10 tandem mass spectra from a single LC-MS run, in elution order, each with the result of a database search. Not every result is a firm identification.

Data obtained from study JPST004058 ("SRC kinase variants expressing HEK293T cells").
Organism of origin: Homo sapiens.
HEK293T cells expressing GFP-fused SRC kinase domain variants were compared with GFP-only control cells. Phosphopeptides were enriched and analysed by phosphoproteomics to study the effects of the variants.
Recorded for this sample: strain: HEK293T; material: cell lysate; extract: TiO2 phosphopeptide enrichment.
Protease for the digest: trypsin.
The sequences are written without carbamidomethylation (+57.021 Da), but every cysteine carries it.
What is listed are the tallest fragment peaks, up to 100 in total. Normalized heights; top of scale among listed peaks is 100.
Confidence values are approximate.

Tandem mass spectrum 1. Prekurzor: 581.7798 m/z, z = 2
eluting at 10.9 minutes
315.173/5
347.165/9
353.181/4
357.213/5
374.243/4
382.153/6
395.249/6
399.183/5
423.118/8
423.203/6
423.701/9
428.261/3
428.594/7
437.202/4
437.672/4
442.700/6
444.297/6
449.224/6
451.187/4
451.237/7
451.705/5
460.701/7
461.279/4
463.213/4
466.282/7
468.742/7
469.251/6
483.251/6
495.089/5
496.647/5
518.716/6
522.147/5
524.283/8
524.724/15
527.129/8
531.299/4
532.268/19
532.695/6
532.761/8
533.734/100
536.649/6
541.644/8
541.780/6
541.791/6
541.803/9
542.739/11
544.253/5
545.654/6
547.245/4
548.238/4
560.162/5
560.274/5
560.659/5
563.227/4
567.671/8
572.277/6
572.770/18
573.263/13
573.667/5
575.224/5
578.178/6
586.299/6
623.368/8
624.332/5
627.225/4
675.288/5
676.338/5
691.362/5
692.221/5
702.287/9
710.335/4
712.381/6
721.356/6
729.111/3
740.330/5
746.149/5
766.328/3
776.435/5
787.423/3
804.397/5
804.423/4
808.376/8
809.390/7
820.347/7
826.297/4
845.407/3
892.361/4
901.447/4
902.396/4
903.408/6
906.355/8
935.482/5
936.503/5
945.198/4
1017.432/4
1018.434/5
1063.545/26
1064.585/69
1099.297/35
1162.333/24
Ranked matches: {"KKS[+79.9663]DYSLNK": 0.90}
PTMs: phosphorylation on S3
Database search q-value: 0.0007
Peak identities:
ion	m/z
y3+	374.243
y4+	461.279
y5+	624.332
y7+	906.355
b5+	702.287
b7+	902.396
b7++	451.705
y3-NH3+	357.213
y6-H2O+	721.356
y7-H3PO4+	808.376
y8-NH3+	1017.432
y8-H3PO4++	468.742
b7-H3PO4+	804.423
b7-H2O++	442.700
parent-H2O++	572.770
parent-NH3++	573.263

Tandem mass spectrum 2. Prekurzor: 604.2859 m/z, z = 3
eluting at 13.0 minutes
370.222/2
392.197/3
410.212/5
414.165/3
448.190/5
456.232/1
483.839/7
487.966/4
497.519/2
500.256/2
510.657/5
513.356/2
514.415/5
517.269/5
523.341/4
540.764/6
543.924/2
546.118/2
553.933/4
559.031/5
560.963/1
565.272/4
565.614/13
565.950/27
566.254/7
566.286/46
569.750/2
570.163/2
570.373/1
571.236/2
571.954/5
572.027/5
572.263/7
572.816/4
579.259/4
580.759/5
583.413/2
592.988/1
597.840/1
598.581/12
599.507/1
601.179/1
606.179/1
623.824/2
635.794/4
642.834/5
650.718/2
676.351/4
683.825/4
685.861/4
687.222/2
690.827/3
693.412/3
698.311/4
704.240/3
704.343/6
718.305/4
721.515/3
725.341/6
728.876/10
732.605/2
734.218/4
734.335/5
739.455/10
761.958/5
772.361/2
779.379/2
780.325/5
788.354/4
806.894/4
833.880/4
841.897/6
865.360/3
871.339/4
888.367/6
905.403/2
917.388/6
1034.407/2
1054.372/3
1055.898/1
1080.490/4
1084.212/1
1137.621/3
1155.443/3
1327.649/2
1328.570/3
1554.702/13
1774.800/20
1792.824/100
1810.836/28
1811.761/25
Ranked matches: {"QQSSSSKGDS[+79.9663]PELKPR": 0.90}
PTMs: phosphorylation on S10
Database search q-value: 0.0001
Peak identities:
ion	m/z
y4+	513.356
y6+	739.455
y6++	370.222
y12++	690.827
y13++	734.335
y14+	1554.702
y15++	841.897
b9+	905.403
y13-H2O++	725.341
y14-H3PO4++	728.876
b4-NH3+	414.165
b8-H2O+	772.361
b9-NH3+	888.367
b10-H2O+	1054.372
parent+	1810.836

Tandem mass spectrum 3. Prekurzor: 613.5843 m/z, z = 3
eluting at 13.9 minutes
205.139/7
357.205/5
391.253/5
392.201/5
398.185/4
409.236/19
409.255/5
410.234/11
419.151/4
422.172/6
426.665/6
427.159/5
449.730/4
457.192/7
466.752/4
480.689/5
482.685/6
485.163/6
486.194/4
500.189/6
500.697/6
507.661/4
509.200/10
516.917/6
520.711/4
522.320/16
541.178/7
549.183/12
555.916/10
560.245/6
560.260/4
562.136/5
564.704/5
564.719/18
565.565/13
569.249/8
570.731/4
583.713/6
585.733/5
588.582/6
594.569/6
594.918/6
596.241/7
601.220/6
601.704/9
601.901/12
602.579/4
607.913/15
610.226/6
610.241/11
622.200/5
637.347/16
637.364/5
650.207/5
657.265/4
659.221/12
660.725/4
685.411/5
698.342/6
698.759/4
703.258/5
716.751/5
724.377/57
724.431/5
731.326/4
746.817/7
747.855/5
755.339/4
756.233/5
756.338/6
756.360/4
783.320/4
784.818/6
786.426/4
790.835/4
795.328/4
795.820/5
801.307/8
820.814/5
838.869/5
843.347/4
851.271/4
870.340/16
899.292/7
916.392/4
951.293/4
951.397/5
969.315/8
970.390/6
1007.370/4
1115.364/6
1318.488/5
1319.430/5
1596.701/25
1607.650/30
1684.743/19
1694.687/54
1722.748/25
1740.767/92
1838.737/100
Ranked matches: {"GSSDGRGS[+79.9663]DSESDLPHR": 0.95}
PTMs: phosphorylation on S8
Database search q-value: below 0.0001
Peak identities:
ion	m/z
y3+	409.236
y4+	522.320
y5+	637.347
y6+	724.377
y13++	746.817
y14+	1607.650
y15+	1694.687
y15+++	565.565
b6+	560.245
b9+	899.292
b11+	1115.364
b12++	601.704
b13++	659.221
y3-NH3+	392.201
y14-H3PO4++	755.339
y14-H2O++	795.328
y14-NH3++	795.820
y15-H3PO4+	1596.701
b9-H3PO4+	801.307
b11-H3PO4++	509.200
b11-H2O++	549.183
b13-H3PO4++	610.226
b13-H2O++	650.207
parent-NH3+++	607.913
parent+	1838.737

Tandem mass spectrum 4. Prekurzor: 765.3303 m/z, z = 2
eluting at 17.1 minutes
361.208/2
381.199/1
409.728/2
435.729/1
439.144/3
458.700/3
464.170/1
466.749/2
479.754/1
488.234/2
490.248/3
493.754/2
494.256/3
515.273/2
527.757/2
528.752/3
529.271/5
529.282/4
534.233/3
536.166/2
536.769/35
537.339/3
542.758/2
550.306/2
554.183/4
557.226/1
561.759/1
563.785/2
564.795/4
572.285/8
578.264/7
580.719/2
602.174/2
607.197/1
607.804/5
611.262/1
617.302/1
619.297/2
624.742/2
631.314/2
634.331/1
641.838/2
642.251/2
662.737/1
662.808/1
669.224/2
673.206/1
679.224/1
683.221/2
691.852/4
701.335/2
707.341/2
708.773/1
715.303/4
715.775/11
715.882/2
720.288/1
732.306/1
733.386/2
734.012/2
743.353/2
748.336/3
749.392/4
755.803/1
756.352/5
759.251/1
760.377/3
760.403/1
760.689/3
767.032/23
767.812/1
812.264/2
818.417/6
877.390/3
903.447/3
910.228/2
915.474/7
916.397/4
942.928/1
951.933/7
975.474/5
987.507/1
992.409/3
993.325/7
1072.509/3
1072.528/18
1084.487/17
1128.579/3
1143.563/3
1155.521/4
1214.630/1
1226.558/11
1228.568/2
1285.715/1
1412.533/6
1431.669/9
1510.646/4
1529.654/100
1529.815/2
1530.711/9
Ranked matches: {"HTS[+79.9663]AEEEEPPPVK": 0.35, "HT[+79.9663]SAEEEEPPPVK": 0.25}
These differ only in where the modification sits.
Peak identities (first sequence):
ion	m/z
y5+	537.339
b8+	993.325
b9-H3PO4+	992.409
parent+	1529.654

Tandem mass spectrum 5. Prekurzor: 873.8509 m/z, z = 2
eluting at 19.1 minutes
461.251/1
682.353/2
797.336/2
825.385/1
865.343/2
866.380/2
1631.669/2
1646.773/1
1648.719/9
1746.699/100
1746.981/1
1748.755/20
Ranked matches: {"DSY[+79.9663]SSSRSDLYSSGR": 0.15, "DSYSSSRS[+79.9663]DLYSSGR": 0.10, "DSYS[+79.9663]SSRSDLYSSGR": 0.10, "DS[+79.9663]YSSSRSDLYSSGR": 0.10}
These differ only in where the modification sits.
Peak identities (first sequence):
ion	m/z
y6+	682.353
y14+	1631.669
parent-NH3++	865.343
parent+	1746.699

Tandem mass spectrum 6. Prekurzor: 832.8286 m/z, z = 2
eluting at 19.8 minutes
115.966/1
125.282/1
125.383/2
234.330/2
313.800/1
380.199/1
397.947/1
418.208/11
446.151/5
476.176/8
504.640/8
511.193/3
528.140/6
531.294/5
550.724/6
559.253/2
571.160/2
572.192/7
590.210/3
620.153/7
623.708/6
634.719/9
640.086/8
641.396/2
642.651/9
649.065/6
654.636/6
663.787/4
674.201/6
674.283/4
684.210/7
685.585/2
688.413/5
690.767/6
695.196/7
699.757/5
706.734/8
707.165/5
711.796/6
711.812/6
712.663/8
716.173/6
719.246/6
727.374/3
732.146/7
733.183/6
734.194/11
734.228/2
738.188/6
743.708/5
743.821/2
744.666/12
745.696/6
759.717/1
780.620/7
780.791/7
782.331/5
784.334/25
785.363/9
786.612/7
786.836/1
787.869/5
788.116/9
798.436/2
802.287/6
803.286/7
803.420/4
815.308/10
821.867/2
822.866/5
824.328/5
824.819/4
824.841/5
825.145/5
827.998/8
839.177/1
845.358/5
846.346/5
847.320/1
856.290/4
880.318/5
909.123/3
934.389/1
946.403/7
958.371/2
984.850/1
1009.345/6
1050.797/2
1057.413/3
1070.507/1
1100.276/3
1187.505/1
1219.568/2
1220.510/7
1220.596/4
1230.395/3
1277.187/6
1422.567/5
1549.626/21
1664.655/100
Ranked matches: {"NEDSGSETAY[+79.9663]LENR": 0.90}
PTMs: phosphorylation on Y10
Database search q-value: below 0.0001
Peak identities:
ion	m/z
y3+	418.208
y4+	531.294
y6+	845.358
y7+	946.403
b4+	446.151
b6+	590.210
b7+	719.246
b6-H2O+	572.192
b8-H2O+	802.287
parent-NH3++	824.328
parent+	1664.655

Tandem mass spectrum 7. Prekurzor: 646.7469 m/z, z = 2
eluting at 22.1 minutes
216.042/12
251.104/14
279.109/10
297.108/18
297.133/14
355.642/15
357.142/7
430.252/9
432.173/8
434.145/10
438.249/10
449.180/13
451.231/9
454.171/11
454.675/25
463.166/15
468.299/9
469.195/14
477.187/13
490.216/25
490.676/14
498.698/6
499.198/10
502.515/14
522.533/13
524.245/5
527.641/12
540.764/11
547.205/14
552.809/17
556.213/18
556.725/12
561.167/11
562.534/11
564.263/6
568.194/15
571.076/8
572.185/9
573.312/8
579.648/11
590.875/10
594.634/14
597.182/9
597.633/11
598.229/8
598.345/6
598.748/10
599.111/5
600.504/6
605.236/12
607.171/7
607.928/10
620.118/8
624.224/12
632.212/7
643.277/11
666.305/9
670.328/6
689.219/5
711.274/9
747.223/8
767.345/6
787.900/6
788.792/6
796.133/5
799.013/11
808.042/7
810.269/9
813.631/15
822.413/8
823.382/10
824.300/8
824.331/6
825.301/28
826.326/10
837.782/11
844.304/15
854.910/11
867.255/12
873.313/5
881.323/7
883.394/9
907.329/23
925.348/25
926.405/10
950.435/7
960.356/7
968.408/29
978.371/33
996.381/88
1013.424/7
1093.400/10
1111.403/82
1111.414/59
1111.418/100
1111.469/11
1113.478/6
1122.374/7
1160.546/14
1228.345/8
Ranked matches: {"GLHGTDY[+79.9663]TADY": 0.99}
PTMs: phosphorylation on Y7
Peak identities:
ion	m/z
y2+	297.108
y4+	469.195
y9+	1122.374
b7+	824.300
b8+	925.348
b9+	996.381
b9++	498.698
b10+	1111.414
b10++	556.213
b8-H2O+	907.329
b8-H2O++	454.171
b9-H2O+	978.371
b10-H2O+	1093.400
b10-H2O++	547.205
imm Y(ph)	216.042

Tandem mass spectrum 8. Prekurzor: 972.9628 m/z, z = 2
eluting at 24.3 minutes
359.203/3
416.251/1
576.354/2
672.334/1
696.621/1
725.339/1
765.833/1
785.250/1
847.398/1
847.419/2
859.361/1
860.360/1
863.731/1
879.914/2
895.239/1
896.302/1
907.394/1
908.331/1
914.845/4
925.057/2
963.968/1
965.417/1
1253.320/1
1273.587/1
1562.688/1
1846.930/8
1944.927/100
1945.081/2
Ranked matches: {"SVPVNNLPERS[+79.9663]PTDSPR": 0.90}
PTMs: phosphorylation on S11
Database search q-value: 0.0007
Peak identities:
ion	m/z
y3+	359.203
y6+	672.334
y13+	1562.688
y15++	879.914
b11+	1273.587
parent-H2O++	963.968

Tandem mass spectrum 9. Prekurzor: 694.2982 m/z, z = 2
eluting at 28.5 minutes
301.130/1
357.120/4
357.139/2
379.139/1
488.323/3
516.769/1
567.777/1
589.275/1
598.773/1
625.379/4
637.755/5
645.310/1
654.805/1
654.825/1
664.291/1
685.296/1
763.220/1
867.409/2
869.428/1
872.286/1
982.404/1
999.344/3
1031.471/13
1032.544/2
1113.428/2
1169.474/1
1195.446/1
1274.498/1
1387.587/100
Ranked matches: {"IY[+79.9663]YY[+79.9663]HVITR": 0.70, "IY[+79.9663]Y[+79.9663]YHVITR": 0.25}
These differ only in where the modification sits.
Peak identities (first sequence):
ion	m/z
y4+	488.323
y5+	625.379
y7+	1031.471
y8+	1274.498
y8++	637.755
b2+	357.120
b4+	763.220
b6+	999.344
b8-H2O+	1195.446
parent-H3PO4++	645.310
parent-H2O++	685.296
parent+	1387.587

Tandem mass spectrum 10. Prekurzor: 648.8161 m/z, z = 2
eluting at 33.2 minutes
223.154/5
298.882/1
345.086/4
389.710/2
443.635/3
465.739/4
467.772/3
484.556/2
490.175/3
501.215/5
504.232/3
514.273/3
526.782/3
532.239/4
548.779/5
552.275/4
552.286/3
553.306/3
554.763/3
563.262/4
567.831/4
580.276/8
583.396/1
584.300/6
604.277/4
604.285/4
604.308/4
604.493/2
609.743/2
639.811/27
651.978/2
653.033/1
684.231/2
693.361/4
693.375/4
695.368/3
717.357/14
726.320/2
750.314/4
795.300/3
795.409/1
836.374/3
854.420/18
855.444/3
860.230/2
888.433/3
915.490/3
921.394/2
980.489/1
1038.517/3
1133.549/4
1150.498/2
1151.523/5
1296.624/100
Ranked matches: {"EAELHLTY[+79.9663]LK": 0.95}
PTMs: phosphorylation on Y8
Peak identities:
ion	m/z
y4+	604.277
y5+	717.357
y6+	854.420
y8++	548.779
y9++	584.300
b5+	580.276
b6+	693.361
parent-H2O++	639.811
parent+	1296.624